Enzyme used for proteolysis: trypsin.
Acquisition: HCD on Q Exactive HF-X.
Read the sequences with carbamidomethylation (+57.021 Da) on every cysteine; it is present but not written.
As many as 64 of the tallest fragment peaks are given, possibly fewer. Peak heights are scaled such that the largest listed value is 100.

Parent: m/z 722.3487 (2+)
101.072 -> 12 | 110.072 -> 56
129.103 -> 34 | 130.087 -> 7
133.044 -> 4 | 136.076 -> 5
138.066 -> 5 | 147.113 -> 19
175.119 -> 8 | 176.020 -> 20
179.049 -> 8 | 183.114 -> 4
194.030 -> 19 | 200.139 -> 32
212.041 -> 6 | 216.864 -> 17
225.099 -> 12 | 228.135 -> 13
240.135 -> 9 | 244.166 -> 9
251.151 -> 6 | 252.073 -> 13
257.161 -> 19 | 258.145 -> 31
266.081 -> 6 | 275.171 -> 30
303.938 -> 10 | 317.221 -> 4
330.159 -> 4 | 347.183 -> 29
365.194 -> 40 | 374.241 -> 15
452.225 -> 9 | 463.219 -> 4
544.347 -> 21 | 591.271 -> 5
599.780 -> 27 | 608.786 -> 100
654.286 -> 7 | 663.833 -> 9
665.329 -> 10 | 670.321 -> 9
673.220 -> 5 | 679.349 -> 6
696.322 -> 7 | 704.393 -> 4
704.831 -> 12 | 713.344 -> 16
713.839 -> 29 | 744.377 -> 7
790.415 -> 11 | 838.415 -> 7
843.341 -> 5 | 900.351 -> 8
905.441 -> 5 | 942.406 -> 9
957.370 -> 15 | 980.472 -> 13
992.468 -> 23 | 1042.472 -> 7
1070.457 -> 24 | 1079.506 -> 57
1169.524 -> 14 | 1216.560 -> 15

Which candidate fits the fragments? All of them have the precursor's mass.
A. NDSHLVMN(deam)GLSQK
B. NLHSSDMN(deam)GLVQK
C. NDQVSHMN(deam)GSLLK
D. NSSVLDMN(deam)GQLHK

B

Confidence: 98%
Peak labels:
imm(Q): 101.072
imm(H): 110.072
y1-H2O: 129.103
y1-NH3: 130.087
y1: 147.113
a2: 200.139
internal HS: 225.099
b2: 228.135
internal LH: 251.151
y2-H2O: 257.161
y2-NH3: 258.145
y2: 275.171
b3-H2O: 347.183
b3: 365.194
y3: 374.241
b4: 452.225
y5: 544.347
y11-H2O++: 599.780
y11++: 608.786
b6: 654.286
y12++: 665.329
parent-H2O++: 713.344
parent-NH3++: 713.839
y7: 790.415
b8: 900.351
y8: 905.441
b9: 957.370
y9: 992.468
b10: 1070.457
y10: 1079.506
b11: 1169.524
y11: 1216.560